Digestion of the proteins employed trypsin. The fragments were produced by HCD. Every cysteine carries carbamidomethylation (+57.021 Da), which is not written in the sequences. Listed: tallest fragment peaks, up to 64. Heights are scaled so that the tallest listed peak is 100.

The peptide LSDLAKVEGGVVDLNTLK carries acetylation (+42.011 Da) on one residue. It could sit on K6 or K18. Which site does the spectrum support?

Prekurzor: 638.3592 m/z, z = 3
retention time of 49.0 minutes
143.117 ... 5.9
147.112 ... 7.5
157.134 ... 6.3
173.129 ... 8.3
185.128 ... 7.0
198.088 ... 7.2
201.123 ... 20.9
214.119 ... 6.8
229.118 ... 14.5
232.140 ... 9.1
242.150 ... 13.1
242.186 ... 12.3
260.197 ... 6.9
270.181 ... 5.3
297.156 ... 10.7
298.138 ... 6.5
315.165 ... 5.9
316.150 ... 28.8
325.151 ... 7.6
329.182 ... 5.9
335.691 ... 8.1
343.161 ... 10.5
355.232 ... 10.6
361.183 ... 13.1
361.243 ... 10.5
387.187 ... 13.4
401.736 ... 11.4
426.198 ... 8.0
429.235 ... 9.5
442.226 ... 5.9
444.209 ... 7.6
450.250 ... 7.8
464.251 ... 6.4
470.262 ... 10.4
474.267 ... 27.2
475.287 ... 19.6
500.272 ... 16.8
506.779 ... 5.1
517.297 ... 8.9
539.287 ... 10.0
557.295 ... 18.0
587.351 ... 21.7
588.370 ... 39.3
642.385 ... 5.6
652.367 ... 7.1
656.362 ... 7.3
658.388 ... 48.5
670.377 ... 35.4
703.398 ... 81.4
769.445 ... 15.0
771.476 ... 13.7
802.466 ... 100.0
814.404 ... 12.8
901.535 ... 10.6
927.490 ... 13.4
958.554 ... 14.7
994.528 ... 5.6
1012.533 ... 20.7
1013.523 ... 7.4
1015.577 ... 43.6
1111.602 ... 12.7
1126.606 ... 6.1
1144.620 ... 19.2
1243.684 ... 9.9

Ion evidence (y6 at 703.398, y7 at 802.466 and y10 at 1015.577) fits K6, not K18. The modification resides on K6; written in full, LSDLAK(+42.01)VEGGVVDLNTLK.

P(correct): 0.90
What each peak is:
- y1 +K, 147.112
- y2 +L, 260.197
- y3 +T, 361.243
- y4 +N, 475.287
- y5 +L, 588.370
- y6 +D, 703.398
- y7 +V, 802.466
- y7^2, 401.736
- y8 +V, 901.535
- y9 +G, 958.554
- y10 +G, 1015.577
- y11 +E, 1144.620
- y12 +V, 1243.684
- b2 +LS, 201.123
- b3 +D, 316.150
- b4 +L, 429.235
- b5 +A, 500.272
- b6 +K(+42.01), 670.377
- b6^2, 335.691
- b7 +V, 769.445
- b10 +EGG, 1012.533
- b11 +V, 1111.602
- y2-H2O, 242.186
- y11-H2O, 1126.606
- b3-H2O, 298.138
- b6-H2O, 652.367
- b10-H2O, 994.528
- a2, 173.129
- a6, 642.385
- int(LA-CO), 157.134
- int(LA), 185.128
- int(GGV), 214.119
- int(DL), 229.118
- int(AK(+42.01)), 242.150
- int(K(+42.01)V), 270.181
- int(LNT), 329.182
- int(DLN), 343.161
- int(LAK(+42.01)), 355.232
- int(SDLA), 387.187
- int(VDLN), 442.226
- int(DLNT), 444.209
- int(DLAK(+42.01)), 470.262
- Imm-K(ac), 143.117